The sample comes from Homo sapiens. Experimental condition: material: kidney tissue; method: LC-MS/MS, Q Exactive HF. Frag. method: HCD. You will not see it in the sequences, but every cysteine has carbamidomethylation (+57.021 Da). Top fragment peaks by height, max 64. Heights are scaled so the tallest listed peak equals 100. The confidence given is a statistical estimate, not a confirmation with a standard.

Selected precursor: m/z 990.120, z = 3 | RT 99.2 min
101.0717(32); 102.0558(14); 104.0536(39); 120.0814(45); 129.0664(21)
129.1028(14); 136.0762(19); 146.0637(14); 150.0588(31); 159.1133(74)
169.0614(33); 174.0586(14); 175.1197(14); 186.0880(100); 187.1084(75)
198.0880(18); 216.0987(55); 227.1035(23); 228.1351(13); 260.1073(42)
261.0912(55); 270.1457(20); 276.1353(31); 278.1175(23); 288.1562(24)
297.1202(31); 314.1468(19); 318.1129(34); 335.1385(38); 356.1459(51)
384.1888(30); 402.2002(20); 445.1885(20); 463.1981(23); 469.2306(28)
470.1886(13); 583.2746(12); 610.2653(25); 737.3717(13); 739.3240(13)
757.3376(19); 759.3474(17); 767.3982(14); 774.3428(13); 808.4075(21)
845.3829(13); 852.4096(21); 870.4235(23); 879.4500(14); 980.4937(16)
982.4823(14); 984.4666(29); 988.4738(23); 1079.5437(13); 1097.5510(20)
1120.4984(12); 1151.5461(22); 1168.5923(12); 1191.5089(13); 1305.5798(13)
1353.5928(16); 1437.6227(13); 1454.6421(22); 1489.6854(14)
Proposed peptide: SVTNPEELGGLASQMTSDYGHLAFQGQM (secure)
Modifications: none; Chemical formula: C126H194N34O45S2; Calculated mass: 2967.3379 Da; Explained intensity: 78%; Bond coverage: 16 of 27; Protein match: Talin-2 (TLN2, Q9Y4G6); Stretches of unproven order: S1-V2, P5-E7, S13-M15, S17-Y19, G20-A23
Identified fragments:
| m/z | ion |
|---|---|
| 150.0588 | y1 |
| 278.1175 | y2 |
| 335.1385 | y3 |
| 463.1981 | y4 |
| 610.2653 | y5 |
| 988.4738 | y9 |
| 1353.5928 | y12 |
| 1454.6421 | y13 |
| 187.1084 | b2 |
| 288.1562 | b3 |
| 402.2002 | b4 |
| 757.3376 | b7 |
| 870.4235 | b8 |
| 984.4666 | b10 |
| 1097.5510 | b11 |
| 1168.5923 | b12 |
| 260.1073 | y2-H2O |
| 261.0912 | y2-NH3 |
| 318.1129 | y3-NH3 |
| 445.1885 | y4-H2O |
| 1437.6227 | y13-NH3 |
| 270.1457 | b3-H2O |
| 384.1888 | b4-H2O |
| 739.3240 | b7-H2O |
| 852.4096 | b8-H2O |
| 1079.5437 | b11-H2O |
| 159.1133 | a2 |
| 186.0880 | int QG |
| 198.0880 | int TN-H2O |
| 216.0987 | int TN |
| 227.1035 | int PE |
| 228.1351 | int LGG |
| 276.1353 | int FQ |
| 314.1468 | int QGQ |
| 356.1459 | int PEE |
| 469.2306 | int PEEL |
| 470.1886 | int NPEE |
| 583.2746 | int PEELGG |
| 101.0717 | imm(Q) |
| 102.0558 | imm(E) |
| 104.0536 | imm(M) |
| 120.0814 | imm(F) |
| 136.0762 | imm(Y) |